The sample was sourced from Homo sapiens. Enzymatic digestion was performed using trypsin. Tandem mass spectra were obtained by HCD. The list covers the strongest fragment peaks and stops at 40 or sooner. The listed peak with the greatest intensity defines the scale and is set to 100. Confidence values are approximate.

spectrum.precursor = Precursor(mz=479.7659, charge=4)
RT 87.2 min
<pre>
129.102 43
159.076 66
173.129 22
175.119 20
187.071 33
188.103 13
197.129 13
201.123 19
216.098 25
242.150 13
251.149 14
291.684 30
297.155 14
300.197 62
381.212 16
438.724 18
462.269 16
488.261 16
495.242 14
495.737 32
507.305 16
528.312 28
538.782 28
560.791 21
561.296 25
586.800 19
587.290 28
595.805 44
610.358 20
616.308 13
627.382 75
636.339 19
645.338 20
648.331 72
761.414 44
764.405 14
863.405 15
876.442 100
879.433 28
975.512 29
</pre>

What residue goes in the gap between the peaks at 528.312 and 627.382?
Gap: 99.070 | Match: valine (V) | Residue mass: 99.068

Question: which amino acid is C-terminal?
Lysine (K).

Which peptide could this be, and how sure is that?
- KKAEAVVNTVDISEREK (confidence 99%)

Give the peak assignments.
ion	m/z
y4+	561.296
y5+	648.331
y6+	761.414
y6++	381.212
y7+	876.442
y7++	438.724
y8+	975.512
y8++	488.261
y9++	538.782
y10++	595.805
y11++	645.338
b2++	129.102
b5+	528.312
b6+	627.382
y10-H2O++	586.800
y10-NH3++	587.290
y11-H2O++	636.339
b6-NH3+	610.358
b9-H2O++	462.269
internal-TV-CO	173.129
internal-NT-CO	188.103
internal-TV	201.123
internal-NT	216.098

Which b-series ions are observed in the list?
b2, b5 and b6.